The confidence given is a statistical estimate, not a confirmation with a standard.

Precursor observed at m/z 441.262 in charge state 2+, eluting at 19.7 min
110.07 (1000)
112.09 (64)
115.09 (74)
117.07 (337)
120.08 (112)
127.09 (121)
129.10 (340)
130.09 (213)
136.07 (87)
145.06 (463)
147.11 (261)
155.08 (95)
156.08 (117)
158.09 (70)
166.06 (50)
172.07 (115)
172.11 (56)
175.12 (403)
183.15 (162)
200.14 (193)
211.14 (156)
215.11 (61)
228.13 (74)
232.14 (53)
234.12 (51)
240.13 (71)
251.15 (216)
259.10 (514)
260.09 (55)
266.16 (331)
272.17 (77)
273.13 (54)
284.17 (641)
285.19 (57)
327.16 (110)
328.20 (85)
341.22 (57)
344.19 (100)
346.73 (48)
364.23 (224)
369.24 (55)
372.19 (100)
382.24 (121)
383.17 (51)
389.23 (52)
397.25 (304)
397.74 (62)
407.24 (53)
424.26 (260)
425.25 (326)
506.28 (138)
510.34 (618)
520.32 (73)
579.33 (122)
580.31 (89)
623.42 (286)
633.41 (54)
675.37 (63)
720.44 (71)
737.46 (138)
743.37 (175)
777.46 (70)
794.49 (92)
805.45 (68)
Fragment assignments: immonium H 110.07 | y2 284.17 | y4 510.34 | b3 259.10 | b2 145.06 | y1-H2O 129.10 | a2 117.07 | y2-H2O 266.16 | y3 397.25 | y5 623.42 | y1 147.11 | int(LLH) 364.23 | int(LH) 251.15 | y1-NH3 130.09 | int(NI-CO) 200.14 | y6 737.46 | int(GN) 172.07 | b4 372.19 | a4 344.19 | y7 794.49 | int(NI) 228.13 | y6-NH3 720.44 | y7-NH3 777.46 | y7²⁺ 397.74 | int(NIL) 341.22 | y6²⁺ 369.24 | y7-NH3²⁺ 389.23
Top candidate: SGNILLHK, probability 99%
Modifications: none | Elemental formula: C39H68N12O11 | Theoretical neutral mass: 880.5131 Da | Organism: Homo sapiens | Measured neutral mass: 880.509 Da | Stretches of unproven order: none

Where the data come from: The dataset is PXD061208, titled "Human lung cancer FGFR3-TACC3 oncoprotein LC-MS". The sample is from Homo sapiens. The study looks for interaction partners that may mediate oncogenesis driven by the FGFR3-TACC3 fusion in lung cancer. FLAG immunoprecipitates from A549 cells expressing FGFR3 or one of two FGFR3-TACC3 fusion variants (FTS, FTL) were analysed by label-free quantitative proteomics. Recorded for this sample: strain: A549; material: cell lysate immunoprecipitate; extract: anti-FLAG immunoprecipitation. The peptides result from digestion with trypsin. Precursors were fragmented using HCD; instrument: Orbitrap Exploris 480.